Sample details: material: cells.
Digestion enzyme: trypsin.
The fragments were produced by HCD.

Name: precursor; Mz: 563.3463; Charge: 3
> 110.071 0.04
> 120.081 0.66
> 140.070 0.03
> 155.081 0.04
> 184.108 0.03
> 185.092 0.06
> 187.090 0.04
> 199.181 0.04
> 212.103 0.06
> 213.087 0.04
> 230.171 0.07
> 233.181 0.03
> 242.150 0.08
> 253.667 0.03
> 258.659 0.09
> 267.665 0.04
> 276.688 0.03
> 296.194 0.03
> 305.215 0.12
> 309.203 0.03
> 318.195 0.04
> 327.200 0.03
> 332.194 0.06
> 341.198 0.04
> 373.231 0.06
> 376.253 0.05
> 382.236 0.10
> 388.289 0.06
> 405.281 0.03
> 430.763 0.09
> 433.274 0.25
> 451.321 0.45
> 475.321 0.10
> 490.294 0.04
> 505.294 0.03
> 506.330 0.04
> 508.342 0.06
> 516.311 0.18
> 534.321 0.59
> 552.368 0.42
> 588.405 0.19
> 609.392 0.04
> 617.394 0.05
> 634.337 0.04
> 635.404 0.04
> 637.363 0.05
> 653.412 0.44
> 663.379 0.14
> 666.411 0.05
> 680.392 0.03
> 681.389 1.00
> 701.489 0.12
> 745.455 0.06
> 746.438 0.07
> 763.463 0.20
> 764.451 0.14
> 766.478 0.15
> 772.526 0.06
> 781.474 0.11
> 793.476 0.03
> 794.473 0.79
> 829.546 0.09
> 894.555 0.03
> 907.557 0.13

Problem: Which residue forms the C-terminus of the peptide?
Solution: K, lysine.

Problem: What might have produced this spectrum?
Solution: (tmtpro)-QTFLLQTTK(tmtpro)
Estimated probability: 0.99
Other contenders: none

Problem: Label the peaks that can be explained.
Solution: y1 at 451.321, y2 at 552.368, y2²⁺ at 276.688, y3 at 653.412, y4 at 781.474, y5 at 894.555, b1 at 433.274, b2 at 534.321, b3 at 681.389, b4 at 794.473, b5 at 907.557, y3-H2O at 635.404, y4-H2O at 763.463, y4-NH3 at 764.451, y4-H2O²⁺ at 382.236, b2-H2O at 516.311, b3-H2O at 663.379, a1 at 405.281, a2 at 506.330, a4 at 766.478, LQ internal at 242.150, immonium F at 120.081, intact tag at 305.215

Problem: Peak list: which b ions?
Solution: b1, b2, b3, b4 and b5.

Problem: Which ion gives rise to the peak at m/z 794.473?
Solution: The signal at m/z 794.473 is annotated b4: the first 4 residues (QTFL), charge 1+.

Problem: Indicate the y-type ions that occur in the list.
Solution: y1, y2, y3, y4 and y5.